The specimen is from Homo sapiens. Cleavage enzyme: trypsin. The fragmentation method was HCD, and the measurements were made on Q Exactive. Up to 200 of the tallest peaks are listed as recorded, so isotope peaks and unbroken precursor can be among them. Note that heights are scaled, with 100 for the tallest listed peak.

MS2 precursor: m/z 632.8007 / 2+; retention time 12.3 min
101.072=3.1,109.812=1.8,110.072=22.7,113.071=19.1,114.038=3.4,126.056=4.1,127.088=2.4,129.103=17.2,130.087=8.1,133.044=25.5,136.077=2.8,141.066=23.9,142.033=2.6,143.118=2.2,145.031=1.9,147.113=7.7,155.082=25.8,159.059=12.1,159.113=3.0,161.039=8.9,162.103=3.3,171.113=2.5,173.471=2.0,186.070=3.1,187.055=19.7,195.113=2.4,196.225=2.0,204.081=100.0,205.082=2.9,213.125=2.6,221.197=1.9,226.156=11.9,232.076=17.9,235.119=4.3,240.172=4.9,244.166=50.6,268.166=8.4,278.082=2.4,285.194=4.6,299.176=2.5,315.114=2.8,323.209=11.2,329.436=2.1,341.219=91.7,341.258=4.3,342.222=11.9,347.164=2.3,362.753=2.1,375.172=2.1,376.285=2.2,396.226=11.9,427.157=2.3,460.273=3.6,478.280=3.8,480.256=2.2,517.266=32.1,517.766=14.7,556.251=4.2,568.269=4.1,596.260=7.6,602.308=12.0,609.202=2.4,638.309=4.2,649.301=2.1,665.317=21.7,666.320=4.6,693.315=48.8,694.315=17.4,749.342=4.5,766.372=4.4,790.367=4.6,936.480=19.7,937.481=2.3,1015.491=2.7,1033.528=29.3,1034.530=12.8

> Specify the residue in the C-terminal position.
K, that is, lysine.

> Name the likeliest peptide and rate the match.
C(cam)APGLQC(cam)HPPK
Probability: 0.99

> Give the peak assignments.
147.113 (y1 +K), 244.166 (y2 +P), 341.219 (y3 +P), 478.280 (y4 +H), 638.309 (y5 +C(cam)), 766.372 (y6 +Q), 936.480 (y8 +GL), 1033.528 (y9 +P), 517.266 (y9^2+), 232.076 (b2 +C(cam)A), 129.103 (y1-18), 130.087 (y1-17), 226.156 (y2-18), 323.209 (y3-18), 749.342 (y6-17), 375.172 (y6-17^2+), 133.044 (a1), 204.081 (a2), 127.088 (int(PG-28)), 143.118 (int(GL-28)), 155.082 (int(PG)), 171.113 (int(GL)), 195.113 (int(PP)), 235.119 (int(HP)), 268.166 (int(PGL)), 396.226 (int(PGLQ)), 693.315 (int(PGLQC(cam)H)), 101.072 (immonium Q), 110.072 (immonium H), 205.082 (a2 M+1), 342.222 (y3 M+1), 517.766 (y9^2+ M+1), 694.315 (int(PGLQC(cam)H) M+1), 937.481 (y8 M+1), 1034.530 (y9 M+1)

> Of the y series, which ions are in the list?
y1, y2, y3, y4, y5, y6, y8 and y9.